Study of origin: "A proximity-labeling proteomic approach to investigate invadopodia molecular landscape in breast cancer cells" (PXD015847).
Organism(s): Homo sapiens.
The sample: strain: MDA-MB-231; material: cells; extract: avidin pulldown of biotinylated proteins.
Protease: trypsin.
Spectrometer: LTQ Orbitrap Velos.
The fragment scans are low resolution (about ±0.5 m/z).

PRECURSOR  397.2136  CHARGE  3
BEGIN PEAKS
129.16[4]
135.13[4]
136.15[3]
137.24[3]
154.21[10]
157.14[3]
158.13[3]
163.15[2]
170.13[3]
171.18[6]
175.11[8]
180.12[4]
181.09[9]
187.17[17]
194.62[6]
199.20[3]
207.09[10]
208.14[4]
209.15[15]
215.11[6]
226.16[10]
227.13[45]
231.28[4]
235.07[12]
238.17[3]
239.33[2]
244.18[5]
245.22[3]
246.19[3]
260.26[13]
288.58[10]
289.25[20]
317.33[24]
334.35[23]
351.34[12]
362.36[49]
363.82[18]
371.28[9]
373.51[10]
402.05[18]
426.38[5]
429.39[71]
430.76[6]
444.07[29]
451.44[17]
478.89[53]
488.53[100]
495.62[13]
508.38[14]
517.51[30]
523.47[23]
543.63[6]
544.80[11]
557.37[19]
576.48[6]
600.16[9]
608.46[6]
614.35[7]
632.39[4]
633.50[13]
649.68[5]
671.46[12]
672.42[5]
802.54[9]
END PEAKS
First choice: RWTLGGMVNR, 0.99
PTMs: none
Formula: C51H84N18O13S
Theoretical neutral mass: 1188.6186 Da
Share of listed intensity explained: 27%
Bond coverage: 7 of 9
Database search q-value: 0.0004
Protein: SH3 and PX domain-containing protein 2A (SH3PXD2A, Q5TCZ1)
Protein positions: 254-263
Species: Homo sapiens
Neutral mass: 1188.619 Da
Residues whose order the peaks leave open: W2-L4
Peak labels:
BEGIN PEAKS
129.16[4] (a1)
135.13[4] (none)
136.15[3] (none)
137.24[3] (none)
154.21[10] (none)
157.14[3] (y1-H2O)
158.13[3] (none)
163.15[2] (none)
170.13[3] (none)
171.18[6] (none)
175.11[8] (y1)
180.12[4] (none)
181.09[9] (none)
187.17[17] (none)
194.62[6] (none)
199.20[3] (none)
207.09[10] (none)
208.14[4] (none)
209.15[15] (none)
215.11[6] (none)
226.16[10] (none)
227.13[45] (none)
231.28[4] (none)
235.07[12] (none)
238.17[3] (none)
239.33[2] (none)
244.18[5] (none)
245.22[3] (none)
246.19[3] (none)
260.26[13] (y4 2+)
288.58[10] (y5 2+)
289.25[20] (y2)
317.33[24] (y6 2+)
334.35[23] (none)
351.34[12] (none)
362.36[49] (none)
363.82[18] (none)
371.28[9] (y3-NH3)
373.51[10] (none)
402.05[18] (b7 2+)
426.38[5] (b3-H2O)
429.39[71] (none)
430.76[6] (none)
444.07[29] (none)
451.44[17] (b8 2+)
478.89[53] (none)
488.53[100] (none)
495.62[13] (none)
508.38[14] (b9 2+ or y9-H2O 2+)
517.51[30] (y9 2+)
523.47[23] (none)
543.63[6] (none)
544.80[11] (none)
557.37[19] (b4)
576.48[6] (y5)
600.16[9] (none)
608.46[6] (none)
614.35[7] (b5)
632.39[4] (none)
633.50[13] (y6)
649.68[5] (none)
671.46[12] (b6)
672.42[5] (b6 isotope)
802.54[9] (b7)
END PEAKS